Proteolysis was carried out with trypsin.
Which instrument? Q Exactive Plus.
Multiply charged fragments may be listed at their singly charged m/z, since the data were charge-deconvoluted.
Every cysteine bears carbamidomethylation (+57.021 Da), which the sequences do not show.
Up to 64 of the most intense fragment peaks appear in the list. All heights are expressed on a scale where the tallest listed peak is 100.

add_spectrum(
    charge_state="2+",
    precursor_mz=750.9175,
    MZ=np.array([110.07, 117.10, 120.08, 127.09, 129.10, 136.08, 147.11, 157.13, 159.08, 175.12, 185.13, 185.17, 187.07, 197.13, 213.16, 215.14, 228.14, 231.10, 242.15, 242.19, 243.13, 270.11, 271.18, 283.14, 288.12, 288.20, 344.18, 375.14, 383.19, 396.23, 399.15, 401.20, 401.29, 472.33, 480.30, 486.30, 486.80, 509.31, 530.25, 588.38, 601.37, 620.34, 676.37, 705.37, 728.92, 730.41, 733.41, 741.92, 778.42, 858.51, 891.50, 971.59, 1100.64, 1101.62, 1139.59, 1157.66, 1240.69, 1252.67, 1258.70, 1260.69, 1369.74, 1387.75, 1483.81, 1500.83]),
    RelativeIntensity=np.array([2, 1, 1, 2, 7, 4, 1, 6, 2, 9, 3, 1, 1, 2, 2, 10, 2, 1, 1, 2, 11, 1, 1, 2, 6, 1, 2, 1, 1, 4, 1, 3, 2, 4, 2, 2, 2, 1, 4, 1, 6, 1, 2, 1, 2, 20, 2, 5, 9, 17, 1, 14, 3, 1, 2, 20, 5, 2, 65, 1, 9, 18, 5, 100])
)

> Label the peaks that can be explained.
1500.83 is p, 1258.70 is y11, 730.41 is y6, 1157.66 is y10, 1387.75 is y12, 858.51 is y7, 971.59 is y8, 243.13 is b2, 215.14 is a2, 175.12 is y1, 1369.74 is y12-H2O, 157.13 is internal AL-CO, 288.12 is internal ETG, 601.37 is y5, 1240.69 is y11-H2O, 741.92 is p-H2O++, 472.33 is y4, 530.25 is b5, 185.13 is internal AL, 401.20 is b4, 1100.64 is y9, 159.08 is internal TG, 486.80 is y8++ isotope, 242.19 is internal LK, 486.30 is y8++, 344.18 is b3, 401.29 is y3, 270.11 is internal ETG-H2O, 187.07 is internal GE, 271.18 is y2-NH3, 288.20 is y2, 383.19 is b4-H2O, 231.10 is internal ET

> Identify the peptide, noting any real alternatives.
IETGELKEEALIR
Chance of being right: 0.99

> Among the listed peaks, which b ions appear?
b2, b3, b4 and b5.

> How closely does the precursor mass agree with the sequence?
By calculation the m/z is 750.9170, which means an error of +0.6 ppm.

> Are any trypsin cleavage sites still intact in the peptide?
Cleavage did not occur after K7; the total is 1.